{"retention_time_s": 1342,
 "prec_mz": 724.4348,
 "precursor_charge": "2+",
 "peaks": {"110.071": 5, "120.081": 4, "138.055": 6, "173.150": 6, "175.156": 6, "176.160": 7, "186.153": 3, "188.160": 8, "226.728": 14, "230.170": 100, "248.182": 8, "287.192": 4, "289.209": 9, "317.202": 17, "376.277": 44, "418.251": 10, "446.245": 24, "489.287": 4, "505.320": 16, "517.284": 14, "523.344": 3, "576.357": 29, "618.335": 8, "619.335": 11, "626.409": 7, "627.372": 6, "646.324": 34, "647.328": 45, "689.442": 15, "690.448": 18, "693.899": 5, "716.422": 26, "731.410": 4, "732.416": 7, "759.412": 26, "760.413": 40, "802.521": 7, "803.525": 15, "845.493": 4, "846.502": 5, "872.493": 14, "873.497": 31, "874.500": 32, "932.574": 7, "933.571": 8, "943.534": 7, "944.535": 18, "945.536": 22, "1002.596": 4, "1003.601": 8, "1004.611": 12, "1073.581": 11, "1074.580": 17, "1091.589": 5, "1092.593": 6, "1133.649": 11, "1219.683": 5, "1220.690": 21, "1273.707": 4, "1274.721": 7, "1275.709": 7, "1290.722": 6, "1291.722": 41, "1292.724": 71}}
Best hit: [+229.1629]-SEAELLAEK[+229.1629] [99%]
PTMs: a TMT 6/10/11-plex tag on the N-terminus and a TMT 6/10/11-plex tag on K9
Theoretical neutral mass: 1446.8336 Da
Mass error: +14.8 ppm
Matched intensity: 39%
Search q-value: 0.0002
Measured neutral mass: 1446.855 Da
Stretches of unproven order: none
Marked peaks: 376.277 is y1; 505.320 is y2; 576.357 is y3; 689.442 is y4; 802.521 is y5; 1002.596 is y7; 317.202 is b1; 446.245 is b2; 517.284 is b3; 646.324 is b4; 759.412 is b5; 872.493 is b6; 943.534 is b7; 289.209 is a1; 418.251 is a2; 489.287 is a3; 618.335 is a4; 731.410 is a5; 230.170 is tag ion

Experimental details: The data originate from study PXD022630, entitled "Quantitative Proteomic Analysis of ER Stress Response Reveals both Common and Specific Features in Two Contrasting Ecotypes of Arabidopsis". Species: Arabidopsis thaliana. Conditions of this sample: material: whole seedlings. Cleaved with trypsin. Measured on Q Exactive (HCD).